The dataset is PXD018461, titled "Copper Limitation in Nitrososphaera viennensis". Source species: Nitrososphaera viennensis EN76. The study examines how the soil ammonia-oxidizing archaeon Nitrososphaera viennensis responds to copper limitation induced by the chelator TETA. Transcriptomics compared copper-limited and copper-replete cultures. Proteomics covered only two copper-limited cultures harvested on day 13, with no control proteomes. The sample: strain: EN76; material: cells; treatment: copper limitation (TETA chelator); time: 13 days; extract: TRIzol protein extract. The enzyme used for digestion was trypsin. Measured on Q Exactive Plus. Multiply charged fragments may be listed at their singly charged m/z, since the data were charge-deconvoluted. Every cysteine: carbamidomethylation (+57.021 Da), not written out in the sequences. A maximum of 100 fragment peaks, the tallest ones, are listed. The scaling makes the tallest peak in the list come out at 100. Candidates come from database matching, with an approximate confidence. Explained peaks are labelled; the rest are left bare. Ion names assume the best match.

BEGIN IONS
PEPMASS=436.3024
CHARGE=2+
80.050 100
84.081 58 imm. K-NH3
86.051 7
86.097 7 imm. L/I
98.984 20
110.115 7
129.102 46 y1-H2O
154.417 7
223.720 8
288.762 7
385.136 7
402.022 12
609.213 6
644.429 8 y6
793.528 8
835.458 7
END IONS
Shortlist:
- KVATVLLK [0.60]